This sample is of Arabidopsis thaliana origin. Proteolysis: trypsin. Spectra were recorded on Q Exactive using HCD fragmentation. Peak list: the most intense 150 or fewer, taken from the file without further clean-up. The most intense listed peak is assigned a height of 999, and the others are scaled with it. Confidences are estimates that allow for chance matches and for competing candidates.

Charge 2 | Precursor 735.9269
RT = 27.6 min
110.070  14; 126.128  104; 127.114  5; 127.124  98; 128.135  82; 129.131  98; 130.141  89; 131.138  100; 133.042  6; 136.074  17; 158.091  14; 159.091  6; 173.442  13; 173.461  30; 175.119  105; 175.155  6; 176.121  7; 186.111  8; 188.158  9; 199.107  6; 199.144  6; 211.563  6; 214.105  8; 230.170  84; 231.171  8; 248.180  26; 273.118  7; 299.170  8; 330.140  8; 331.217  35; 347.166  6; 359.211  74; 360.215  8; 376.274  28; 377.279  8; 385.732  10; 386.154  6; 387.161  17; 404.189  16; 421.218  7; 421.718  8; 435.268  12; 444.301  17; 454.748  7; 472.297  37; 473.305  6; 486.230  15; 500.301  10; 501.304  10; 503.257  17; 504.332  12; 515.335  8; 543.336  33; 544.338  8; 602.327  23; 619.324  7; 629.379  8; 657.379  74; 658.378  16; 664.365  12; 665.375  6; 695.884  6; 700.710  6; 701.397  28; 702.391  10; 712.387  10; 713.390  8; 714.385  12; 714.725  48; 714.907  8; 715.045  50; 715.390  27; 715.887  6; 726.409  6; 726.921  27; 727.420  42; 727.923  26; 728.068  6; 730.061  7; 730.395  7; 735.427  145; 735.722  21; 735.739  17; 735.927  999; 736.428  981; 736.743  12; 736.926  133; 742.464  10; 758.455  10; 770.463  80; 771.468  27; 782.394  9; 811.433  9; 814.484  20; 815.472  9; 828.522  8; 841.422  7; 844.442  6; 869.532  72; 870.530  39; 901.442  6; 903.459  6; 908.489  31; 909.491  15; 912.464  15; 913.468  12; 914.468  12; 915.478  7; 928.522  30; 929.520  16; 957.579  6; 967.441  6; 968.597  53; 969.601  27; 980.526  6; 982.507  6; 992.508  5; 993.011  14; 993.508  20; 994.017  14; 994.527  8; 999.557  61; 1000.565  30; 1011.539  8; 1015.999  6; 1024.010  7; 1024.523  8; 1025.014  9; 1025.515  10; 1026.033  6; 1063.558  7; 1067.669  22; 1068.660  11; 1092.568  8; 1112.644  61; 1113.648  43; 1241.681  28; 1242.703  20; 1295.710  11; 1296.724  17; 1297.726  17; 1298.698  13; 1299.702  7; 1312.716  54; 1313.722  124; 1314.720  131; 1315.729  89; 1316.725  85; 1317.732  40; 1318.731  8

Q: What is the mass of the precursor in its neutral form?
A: The m/z less the proton mass (1.00728), all multiplied by 2, is 1469.839 Da.

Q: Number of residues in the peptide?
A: The peptide is 12 residues long.

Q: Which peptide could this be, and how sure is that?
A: [+229.1629]-ELANLVVVGGDR, probability 99%

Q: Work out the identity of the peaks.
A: precursor²⁺ = 735.93, precursor²⁺ M+1 = 736.43, precursor²⁺ M+2 = 736.93, y1 = 175.12, reporter = 126.13, reporter = 131.14, reporter = 127.12, reporter = 129.13, reporter = 130.14, tag ion = 230.17, reporter = 128.14, b5 = 770.46, b1 = 359.21, b4 = 657.38, b6 = 869.53, y10 = 999.56, y11 = 1112.64, b7 = 968.60, y11 M+1 = 1113.65, precursor-NH3²⁺ = 727.42, b6 M+1 = 870.53, b2 = 472.30, a1 = 331.22, b3 = 543.34, y10 M+1 = 1000.57, y9 = 928.52, y7 = 701.40, precursor-H2O²⁺ = 726.92, b7 M+1 = 969.60, b5 M+1 = 771.47, precursor-NH3²⁺ M+1 = 727.92, y6 = 602.33, b8 = 1067.67, y8 = 814.48, y5 = 503.26, a2 = 444.30, b11 M+1 = 1297.73, b11 = 1296.72, y4-NH3 = 387.16, y4 = 404.19, b4 M+1 = 658.38, y9 M+1 = 929.52, y5-NH3 = 486.23, y1-NH3 = 158.09, a5 = 742.46, a3 = 515.34, a4 = 629.38, b1 M+1 = 360.22, y3-NH3 = 330.14, b3 M+1 = 544.34, LAN internal = 299.17, tag ion M+1 = 231.17, y1 M+1 = 176.12, y2-NH3 = 273.12, y3 = 347.17, VV internal = 199.14

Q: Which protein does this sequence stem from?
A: Sucrose synthase 1 (SUS1, P49040), residues 602 to 613 (other genes whose proteins hold it: 3).

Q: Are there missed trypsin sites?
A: No missed cleavages.

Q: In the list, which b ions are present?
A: b1, b2, b3, b4, b5, b6, b7, b8 and b11.